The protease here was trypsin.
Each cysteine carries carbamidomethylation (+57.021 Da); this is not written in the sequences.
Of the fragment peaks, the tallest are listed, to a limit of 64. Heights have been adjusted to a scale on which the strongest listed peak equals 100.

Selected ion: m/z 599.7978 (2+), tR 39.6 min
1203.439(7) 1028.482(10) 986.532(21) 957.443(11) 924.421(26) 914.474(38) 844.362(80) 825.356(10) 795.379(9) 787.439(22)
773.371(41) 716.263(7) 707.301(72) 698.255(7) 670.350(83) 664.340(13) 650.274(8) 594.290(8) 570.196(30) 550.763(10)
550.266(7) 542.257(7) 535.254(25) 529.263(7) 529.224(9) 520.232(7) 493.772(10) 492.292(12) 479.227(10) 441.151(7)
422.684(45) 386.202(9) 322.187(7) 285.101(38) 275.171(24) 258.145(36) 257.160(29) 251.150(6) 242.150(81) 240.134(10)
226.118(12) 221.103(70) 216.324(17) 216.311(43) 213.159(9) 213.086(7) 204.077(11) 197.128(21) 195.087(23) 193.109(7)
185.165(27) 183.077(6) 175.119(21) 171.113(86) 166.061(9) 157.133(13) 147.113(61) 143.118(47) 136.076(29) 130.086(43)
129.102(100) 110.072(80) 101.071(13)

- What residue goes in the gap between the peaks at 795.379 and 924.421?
  It works out to 129.042, which fits glutamate (E) (residue mass 129.043).

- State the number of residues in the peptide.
  Peptide length = 11 residues.

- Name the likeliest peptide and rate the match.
  VAALHGDMEQK (very high, 99%)

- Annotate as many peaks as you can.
  101.071,imm Q
110.072,imm H
129.102,y1-H2O
130.086,y1-NH3
143.118,a2
147.113,y1
171.113,b2
195.087,HG internal
242.150,b3
251.150,LH internal
257.160,y2-H2O
258.145,y2-NH3
275.171,y2
322.187,ALH internal
386.202,y3-H2O
422.684,y7++
441.151,HGDM internal
479.227,y8++
492.292,b5
535.254,y4
550.266,y10++
650.274,y5
664.340,b7
707.301,y6
795.379,b8
844.362,y7
924.421,b9
957.443,y8
1028.482,y9

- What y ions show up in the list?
  y1, y2, y4, y5, y6, y7, y8, y9 and y10.